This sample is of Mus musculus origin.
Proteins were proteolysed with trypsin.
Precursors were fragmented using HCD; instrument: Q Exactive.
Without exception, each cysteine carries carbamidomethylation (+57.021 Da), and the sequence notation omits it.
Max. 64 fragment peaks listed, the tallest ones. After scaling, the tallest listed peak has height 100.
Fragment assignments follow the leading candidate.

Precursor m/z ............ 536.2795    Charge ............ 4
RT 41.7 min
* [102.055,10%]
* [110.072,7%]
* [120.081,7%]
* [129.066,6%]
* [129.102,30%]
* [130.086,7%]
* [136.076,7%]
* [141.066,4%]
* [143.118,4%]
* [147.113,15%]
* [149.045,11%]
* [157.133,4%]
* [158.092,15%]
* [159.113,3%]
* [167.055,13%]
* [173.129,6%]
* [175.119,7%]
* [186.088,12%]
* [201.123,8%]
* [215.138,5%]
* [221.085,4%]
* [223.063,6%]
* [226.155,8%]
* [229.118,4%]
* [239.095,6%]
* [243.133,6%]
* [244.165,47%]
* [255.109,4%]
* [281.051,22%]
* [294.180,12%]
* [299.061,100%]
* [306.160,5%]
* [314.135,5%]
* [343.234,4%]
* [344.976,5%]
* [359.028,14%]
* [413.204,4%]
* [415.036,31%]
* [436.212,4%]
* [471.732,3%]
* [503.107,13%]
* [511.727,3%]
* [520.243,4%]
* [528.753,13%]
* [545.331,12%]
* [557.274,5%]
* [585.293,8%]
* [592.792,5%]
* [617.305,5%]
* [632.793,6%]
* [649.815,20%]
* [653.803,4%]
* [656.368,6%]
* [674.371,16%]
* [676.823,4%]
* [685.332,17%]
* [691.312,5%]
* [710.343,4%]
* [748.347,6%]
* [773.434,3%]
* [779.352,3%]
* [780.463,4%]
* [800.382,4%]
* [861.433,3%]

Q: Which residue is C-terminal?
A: K, lysine.

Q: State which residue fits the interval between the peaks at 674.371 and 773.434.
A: Gap: 99.063 | Match: valine (V) | Residue mass: 99.068

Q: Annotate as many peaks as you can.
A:
147.11 y1 +K
244.17 y2 +P
343.23 y3 +V
545.33 y5 +TT
674.37 y6 +E
773.43 y7 +V
656.37 y13^2+
186.09 b2 +NA
528.75 b11^2+
585.29 b12^2+ +L
649.82 b13^2+ +E
685.33 b14^2+ +A
129.10 y1-H2O
130.09 y1-NH3
226.16 y2-H2O
255.11 b3-H2O
520.24 b11-NH3^2+
676.82 b14-NH3^2+
158.09 a2
102.06 imm(E)
110.07 imm(H)

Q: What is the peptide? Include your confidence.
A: NASVNAHHGPALEAVETTVPK
Estimated confidence: near certain, 99%

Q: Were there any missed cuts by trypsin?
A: None present.

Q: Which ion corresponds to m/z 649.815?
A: m/z 649.815 is b13^2+: the first 13 residues (NASVNAHHGPALE), charge 2+.

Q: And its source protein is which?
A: Tyrosine-protein kinase BAZ1B (Baz1b, Q9Z277), residues 965 to 985.

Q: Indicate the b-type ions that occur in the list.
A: b2, b11, b12, b13 and b14.